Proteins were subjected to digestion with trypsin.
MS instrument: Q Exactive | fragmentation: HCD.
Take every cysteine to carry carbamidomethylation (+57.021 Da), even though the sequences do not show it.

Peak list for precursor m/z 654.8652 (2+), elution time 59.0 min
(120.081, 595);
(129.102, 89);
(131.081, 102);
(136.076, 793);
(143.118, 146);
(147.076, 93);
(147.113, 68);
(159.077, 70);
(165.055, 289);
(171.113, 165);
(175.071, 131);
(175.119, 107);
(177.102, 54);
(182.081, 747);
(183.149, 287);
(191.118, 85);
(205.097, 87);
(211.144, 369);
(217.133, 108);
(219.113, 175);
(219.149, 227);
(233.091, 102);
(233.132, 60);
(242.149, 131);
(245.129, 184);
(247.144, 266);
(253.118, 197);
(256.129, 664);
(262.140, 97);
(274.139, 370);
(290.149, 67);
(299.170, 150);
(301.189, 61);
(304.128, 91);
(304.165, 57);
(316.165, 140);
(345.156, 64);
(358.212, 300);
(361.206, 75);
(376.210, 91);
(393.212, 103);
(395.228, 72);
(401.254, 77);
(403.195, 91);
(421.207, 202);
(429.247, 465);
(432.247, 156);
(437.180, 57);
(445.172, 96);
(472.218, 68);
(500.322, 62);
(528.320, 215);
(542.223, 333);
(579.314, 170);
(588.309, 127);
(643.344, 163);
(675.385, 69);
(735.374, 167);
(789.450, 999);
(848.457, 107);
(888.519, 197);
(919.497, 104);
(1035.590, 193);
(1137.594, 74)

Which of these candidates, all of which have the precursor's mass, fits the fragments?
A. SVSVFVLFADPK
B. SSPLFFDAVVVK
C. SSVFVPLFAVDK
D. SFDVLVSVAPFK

Answer: C
Matched b and y fragment ions: 5 for A, 2 for B, 12 for C and 1 for D.

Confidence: very high, 99%
Peak assignments: 147.113: y1 | 262.140: y2 | 361.206: y3 | 432.247: y4 | 579.314: y5 | 789.450: y7 | 395.228: y7^2 | 888.519: y8 | 1035.590: y9 | 175.071: b2 | 274.139: b3 | 421.207: b4 | 129.102: y1-H2O | 256.129: b3-H2O | 403.195: b4-H2O | 147.076: a2 | 393.212: a4 | 358.212: PLF internal | 429.247: PLFA internal | 528.320: PLFAV internal | 643.344: PLFAVD internal | 120.081: imm(F)